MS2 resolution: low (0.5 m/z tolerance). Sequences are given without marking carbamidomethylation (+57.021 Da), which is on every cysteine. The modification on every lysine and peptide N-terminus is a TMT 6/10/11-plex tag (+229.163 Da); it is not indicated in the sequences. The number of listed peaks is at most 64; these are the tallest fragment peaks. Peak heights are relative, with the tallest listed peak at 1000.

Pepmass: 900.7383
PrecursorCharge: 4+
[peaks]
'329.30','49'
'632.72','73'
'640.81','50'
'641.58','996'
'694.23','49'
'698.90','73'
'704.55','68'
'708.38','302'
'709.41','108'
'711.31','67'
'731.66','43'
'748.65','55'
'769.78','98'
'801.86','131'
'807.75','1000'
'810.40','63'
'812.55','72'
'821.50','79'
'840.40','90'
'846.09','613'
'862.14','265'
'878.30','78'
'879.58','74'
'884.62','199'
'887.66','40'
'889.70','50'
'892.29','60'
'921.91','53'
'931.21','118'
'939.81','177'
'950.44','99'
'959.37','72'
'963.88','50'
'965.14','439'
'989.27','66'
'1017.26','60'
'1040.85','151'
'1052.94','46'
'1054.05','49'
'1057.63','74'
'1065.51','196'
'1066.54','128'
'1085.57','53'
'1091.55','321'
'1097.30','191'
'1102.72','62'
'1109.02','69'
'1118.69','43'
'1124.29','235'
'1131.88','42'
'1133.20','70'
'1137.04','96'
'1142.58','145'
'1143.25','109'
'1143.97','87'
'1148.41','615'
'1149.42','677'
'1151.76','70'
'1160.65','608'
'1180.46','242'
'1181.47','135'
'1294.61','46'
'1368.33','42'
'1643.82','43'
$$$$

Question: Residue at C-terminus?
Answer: Arginine (R).

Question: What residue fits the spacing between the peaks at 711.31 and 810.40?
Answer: The difference is 99.09, which corresponds to valine (V), residue mass 99.07.

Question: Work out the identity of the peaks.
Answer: 711.31 is y5, 810.40 is y6, 641.58 is y8(2+), 698.90 is y9(2+), 748.65 is y10(2+), 812.55 is y11(2+), 862.14 is y12(2+), 1040.85 is y13(2+), 1097.30 is y14(2+), 769.78 is y15(3+), 807.75 is y16(3+), 846.09 is y17(3+), 965.14 is y20(3+), 1057.63 is y22(3+), 1091.55 is y23(3+), 329.30 is b1, 708.38 is b4, 821.50 is b5, 950.44 is b6, 1065.51 is b7, 1180.46 is b8, 1294.61 is b9, 939.81 is b12(2+), 989.27 is b13(2+), 1052.94 is b14(2+), 1102.72 is b15(2+), 1142.58 is b23(3+), 709.41 is b4 M+1, 1066.54 is b7 M+1, 1181.47 is b8 M+1

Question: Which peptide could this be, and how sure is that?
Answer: VTYDLEDDNLLKVQVDNKVCFQTR [99%]

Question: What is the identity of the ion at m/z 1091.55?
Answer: At m/z 1091.55: y23(3+), corresponding to the last 23 residues (TYDLEDDNLLKVQVDNKVCFQTR), charge 3+.

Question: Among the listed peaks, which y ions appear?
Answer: y5, y6, y8, y9, y10, y11, y12, y13, y14, y15, y16, y17, y20, y22 and y23.

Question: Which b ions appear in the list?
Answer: b1, b4, b5, b6, b7, b8, b9, b12, b13, b14, b15 and b23.